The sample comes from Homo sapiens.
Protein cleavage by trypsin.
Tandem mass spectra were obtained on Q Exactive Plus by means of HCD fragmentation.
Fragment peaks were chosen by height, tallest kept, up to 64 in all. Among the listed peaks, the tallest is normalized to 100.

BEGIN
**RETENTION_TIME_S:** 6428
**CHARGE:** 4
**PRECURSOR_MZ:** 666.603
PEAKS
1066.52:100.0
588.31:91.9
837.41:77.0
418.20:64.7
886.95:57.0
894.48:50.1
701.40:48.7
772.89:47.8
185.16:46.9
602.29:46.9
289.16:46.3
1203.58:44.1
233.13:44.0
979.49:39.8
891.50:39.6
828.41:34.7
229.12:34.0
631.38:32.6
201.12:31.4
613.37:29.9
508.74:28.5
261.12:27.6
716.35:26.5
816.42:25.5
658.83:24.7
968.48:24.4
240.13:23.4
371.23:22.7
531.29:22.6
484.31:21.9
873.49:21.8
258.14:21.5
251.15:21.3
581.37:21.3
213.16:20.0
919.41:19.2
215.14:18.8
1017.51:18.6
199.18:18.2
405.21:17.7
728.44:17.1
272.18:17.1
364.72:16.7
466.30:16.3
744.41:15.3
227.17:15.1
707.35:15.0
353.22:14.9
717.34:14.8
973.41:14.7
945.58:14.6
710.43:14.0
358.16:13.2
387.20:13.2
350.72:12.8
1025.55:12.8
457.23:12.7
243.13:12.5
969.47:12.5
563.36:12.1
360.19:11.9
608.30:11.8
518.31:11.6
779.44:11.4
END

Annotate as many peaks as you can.
y2 (289.16) | y3 (418.20) | y4 (531.29) | y5 (588.31) | y6 (701.40) | y7 (816.42) | y8 (979.49) | y9 (1066.52) | y10 (1203.58) | y10++ (602.29) | y11++ (658.83) | y12++ (716.35) | y13++ (772.89) | y14++ (837.41) | y15++ (886.95) | y16++ (968.48) | b2 (258.14) | b3 (371.23) | b4 (484.31) | b5 (631.38) | b6 (728.44) | b6++ (364.72) | b7 (891.50) | y14-H2O++ (828.41) | b2-H2O (240.13) | b3-H2O (353.22) | b4-H2O (466.30) | b5-H2O (613.37) | b6-H2O (710.43) | b7-H2O (873.49) | LI-CO internal (199.18) | VE-CO internal (201.12) | EL-CO internal (215.14) | LI internal (227.17) | VE internal (229.12) | PY-CO internal (233.13) | EL internal (243.13) | LH internal (251.15) | PY internal (261.12) | ELD internal (358.16) | PYV internal (360.19) | VELD internal (457.23)

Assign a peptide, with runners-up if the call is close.
EKLIFPYVELDLHSYDLGIENR
Estimated confidence: high
Lower-ranked matches: nothing close